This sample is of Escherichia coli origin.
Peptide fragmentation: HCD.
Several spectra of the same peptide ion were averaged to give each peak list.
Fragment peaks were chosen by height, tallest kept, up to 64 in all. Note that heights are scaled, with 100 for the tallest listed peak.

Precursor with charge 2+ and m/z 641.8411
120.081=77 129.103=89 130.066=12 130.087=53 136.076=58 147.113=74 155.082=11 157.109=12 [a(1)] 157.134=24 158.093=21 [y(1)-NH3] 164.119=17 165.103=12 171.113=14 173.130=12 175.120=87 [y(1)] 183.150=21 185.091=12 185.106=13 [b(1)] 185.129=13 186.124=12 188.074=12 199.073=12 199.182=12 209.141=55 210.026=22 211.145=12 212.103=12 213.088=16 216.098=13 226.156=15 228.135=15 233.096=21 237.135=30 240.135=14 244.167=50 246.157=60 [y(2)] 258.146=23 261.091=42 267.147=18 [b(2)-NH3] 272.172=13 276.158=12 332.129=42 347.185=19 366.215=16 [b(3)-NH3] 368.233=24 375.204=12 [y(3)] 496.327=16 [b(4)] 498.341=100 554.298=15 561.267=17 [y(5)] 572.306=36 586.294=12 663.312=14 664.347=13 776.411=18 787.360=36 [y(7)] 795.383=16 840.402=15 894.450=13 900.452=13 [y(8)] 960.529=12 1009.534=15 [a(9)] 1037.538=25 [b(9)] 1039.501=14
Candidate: [+27.9949]-RVVLPEGEEAR
Confidence: almost certain, 99%
Mods: formylation on the N-terminus
Formula: C54H91N17O19
Monoisotopic mass: 1281.6677 Da
Intensity explained: 22%
Bonds covered: 7 of 10
From protein: NADP-dependent malic enzyme (maeB, P76558)
Position in protein: 444-454
Order not fixed by the main ion series: P5-E6, G7-E8